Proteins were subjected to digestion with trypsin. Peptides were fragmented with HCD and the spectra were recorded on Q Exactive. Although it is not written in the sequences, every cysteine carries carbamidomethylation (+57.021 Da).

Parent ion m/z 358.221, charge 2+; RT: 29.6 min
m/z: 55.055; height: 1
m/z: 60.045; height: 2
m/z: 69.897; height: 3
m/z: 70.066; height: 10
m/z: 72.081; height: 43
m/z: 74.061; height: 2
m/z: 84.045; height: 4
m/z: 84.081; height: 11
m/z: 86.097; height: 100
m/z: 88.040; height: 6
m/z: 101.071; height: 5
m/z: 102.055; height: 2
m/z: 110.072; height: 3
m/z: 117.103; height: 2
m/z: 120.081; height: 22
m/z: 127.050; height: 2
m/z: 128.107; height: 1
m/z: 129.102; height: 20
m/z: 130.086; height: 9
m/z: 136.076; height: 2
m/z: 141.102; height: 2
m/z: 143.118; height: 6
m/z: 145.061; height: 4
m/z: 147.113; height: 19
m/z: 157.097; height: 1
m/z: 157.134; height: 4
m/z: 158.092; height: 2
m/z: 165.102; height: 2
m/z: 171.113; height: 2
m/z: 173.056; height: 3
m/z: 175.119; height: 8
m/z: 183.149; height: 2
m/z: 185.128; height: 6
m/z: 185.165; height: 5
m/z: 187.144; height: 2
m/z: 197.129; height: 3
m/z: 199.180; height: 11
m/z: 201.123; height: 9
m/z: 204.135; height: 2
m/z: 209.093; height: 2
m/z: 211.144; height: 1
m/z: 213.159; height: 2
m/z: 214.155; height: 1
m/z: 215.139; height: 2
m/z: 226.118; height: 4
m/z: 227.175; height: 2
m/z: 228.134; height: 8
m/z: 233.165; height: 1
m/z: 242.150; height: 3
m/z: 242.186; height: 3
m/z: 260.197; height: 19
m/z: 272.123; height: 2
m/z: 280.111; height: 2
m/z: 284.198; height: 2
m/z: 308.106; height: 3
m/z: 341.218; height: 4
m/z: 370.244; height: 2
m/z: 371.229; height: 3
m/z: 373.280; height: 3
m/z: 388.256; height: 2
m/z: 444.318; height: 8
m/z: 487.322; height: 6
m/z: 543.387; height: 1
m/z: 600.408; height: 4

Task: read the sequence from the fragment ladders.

Given a precursor m/z of 358.221 and a charge of 2+, the neutral mass equals 714.427 Da.

The y series goes from the C-terminus, and its starting value is water plus a proton (19.018):
y1 147.113: +128.095 = K
y2 260.197: +113.084 = L/I
y3 373.280: +113.083 = L/I
y4 444.318: +71.038 = A
y5 543.387: +99.069 = V
y6 600.408: +57.021 = G
How far from the last y ion to MH+? 115.03 = D

b fragments, read from the N-terminus, starting with one proton (1.007):
b2 173.056: +172.049 = possibly D + G (order not shown)
b3 272.123: +99.067 = V

Matched peptide: DGVALLK. Calculated mass: 714.428 Da. The mass differences alone cannot distinguish L from I.

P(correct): 99%
Marked peaks: 72.08 imm V; 84.08 imm K-NH3; 86.10 imm L/I; 88.04 a1; 129.10 y1-H2O; 130.09 y1-NH3; 143.12 int(VA-CO); 145.06 a2; 147.11 y1; 157.10 int(GV); 157.13 int(AL-CO); 171.11 int(VA); 173.06 b2; 185.13 int(AL); 199.18 int(LL-CO); 227.18 int(LL); 228.13 int(GVA); 242.19 y2-H2O; 260.20 y2; 272.12 b3; 284.20 int(VAL); 341.22 int(GVAL); 373.28 y3; 444.32 y4; 543.39 y5; 600.41 y6